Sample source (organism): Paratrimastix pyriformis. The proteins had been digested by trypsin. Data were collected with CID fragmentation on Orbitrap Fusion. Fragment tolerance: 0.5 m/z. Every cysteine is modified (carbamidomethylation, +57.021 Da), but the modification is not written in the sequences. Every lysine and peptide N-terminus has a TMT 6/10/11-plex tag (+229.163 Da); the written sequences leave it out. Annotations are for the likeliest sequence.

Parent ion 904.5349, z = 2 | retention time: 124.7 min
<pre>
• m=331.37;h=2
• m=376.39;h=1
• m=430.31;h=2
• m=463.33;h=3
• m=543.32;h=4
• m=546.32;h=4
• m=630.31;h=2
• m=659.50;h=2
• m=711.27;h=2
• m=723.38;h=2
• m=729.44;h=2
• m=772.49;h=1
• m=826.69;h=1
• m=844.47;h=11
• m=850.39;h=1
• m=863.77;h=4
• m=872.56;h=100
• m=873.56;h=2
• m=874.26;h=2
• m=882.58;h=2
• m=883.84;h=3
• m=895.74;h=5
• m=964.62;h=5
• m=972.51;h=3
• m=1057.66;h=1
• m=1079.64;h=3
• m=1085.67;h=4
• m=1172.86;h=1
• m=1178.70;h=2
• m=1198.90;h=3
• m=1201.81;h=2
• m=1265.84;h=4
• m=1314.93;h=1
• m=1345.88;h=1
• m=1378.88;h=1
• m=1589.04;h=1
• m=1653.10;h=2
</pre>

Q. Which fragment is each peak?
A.
376.39	y(1) +K
463.33	y(2) +S
723.38	y(4) +IM[Oxidation]
964.62	y(6) +QI
1079.64	y(7) +D
1265.84	y(9) +SV
430.31	b(2) +TV
543.32	b(3) +L
630.31	b(4) +S
844.47	b(6) +VD
972.51	b(7) +Q
1085.67	b(8) +I
1198.90	b(9) +I
1345.88	b(10) +M[Oxidation]
711.27	b(5)-H2O
895.74	parent-H2O++

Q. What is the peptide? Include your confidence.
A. TVLSVDQIIM[Oxidation]SK
Conf.: very strong